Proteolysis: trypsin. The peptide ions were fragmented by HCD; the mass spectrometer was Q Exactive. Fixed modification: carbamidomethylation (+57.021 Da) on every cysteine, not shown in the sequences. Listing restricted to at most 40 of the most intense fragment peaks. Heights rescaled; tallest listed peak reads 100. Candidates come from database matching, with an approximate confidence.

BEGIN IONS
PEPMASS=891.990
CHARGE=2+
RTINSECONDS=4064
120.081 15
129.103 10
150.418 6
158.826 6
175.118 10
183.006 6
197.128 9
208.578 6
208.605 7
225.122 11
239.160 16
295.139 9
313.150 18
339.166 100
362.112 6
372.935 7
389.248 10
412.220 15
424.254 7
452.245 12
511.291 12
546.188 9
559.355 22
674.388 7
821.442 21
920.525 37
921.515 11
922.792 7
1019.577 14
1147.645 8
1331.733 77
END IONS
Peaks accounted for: imm(F) at 120.081, y1+ at 175.118, a2+ at 197.128, b2+ at 225.122, int. PSQ-H2O at 295.139, int. PSQ at 313.150, b3+ at 339.166, y3+ at 389.248, int. NLPS at 412.220, a4+ at 424.254, b4+ at 452.245, y5+ at 559.355, y6+ at 674.388, y7+ at 821.442, y8+ at 920.525, y9+ at 1019.577, y10+ at 1147.645, y12+ at 1331.733
Leading candidate: [-17.0265]-QLNLPSQVVFDAVLTR
Est. probability: 0.99
PTMs: cyclisation to pyroglutamate on the N-terminus
Matched intensity: 79%
Bonds covered: 11 of 15
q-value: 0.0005
Stretches of unproven order: Q1-L2, P5-S6, A12-V13, L14-T15